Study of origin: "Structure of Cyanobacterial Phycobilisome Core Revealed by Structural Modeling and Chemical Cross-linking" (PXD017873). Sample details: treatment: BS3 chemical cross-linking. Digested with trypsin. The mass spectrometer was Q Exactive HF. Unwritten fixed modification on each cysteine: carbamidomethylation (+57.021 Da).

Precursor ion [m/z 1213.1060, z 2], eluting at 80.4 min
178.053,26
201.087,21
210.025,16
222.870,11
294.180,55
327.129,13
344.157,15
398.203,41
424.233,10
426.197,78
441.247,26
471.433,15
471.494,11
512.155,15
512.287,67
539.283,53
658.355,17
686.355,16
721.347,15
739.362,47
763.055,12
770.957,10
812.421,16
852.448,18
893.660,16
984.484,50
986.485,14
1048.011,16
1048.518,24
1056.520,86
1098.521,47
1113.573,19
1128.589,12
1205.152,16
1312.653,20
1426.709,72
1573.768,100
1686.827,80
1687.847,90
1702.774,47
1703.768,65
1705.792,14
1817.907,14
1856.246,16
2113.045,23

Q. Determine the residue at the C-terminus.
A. Lysine (K)

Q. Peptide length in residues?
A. 23 residues in total.

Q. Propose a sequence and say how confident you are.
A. EALPDGGVIFNTLNGDSNVAFFK, probability 99%

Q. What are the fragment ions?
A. y2 (294.18) | y3 (441.25) | y4 (512.29) | y7 (812.42) | y9 (984.48) | y10 (1098.52) | y12 (1312.65) | y13 (1426.71) | y14 (1573.77) | y15 (1686.83) | y20 2+ (1056.52) | b2 (201.09) | b8 (739.36) | b9 (852.45) | b11 (1113.57) | y20-NH3 2+ (1048.01) | b8-H2O (721.35) | PDGG internal (327.13) | PDGGV internal (426.20) | PDGGVI internal (539.28) | y20-NH3 2+ 13C (1048.52)